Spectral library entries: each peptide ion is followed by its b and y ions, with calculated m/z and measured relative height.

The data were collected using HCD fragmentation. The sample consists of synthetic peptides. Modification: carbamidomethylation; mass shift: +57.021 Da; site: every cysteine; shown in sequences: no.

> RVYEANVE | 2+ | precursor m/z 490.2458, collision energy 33
148.060	27	y1
247.129	10	y2
256.177	2	b2
419.240	11	b3
548.283	33	b4
619.320	25	b5
733.363	100	b6
832.431	11	b7

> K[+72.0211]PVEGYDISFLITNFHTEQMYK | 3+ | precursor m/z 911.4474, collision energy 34
147.113	32	y1
298.176	37	b2
310.176	34	y2
397.245	100	b3
441.217	13	y3
526.287	30	b4
531.261	13	b9^2
542.250	6	y8^2
569.275	8	y4
649.795	9	y10^2
698.318	20	y5
746.372	15	b6
768.403	5	b13^2
799.365	40	y6
836.414	7	y13^2
861.399	48	b7
936.424	38	y7
974.483	15	b8
1061.515	29	b9
1083.493	19	y8
1168.549	8	y19^2
1197.536	30	y9
1208.583	27	b10
1298.583	78	y10
1321.667	12	b11
1411.667	35	y11
1524.752	13	y12
1671.820	11	y13
1758.852	17	y14

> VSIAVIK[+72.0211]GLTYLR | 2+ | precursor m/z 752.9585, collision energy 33
175.119	70	y1
187.108	15	b2
288.203	17	y2
300.192	13	b3
371.229	41	b4
451.266	11	y3
470.297	11	b5
552.314	17	y4
722.420	100	y6
922.536	69	y7
1035.620	92	y8
1134.688	42	y9
1205.725	33	y10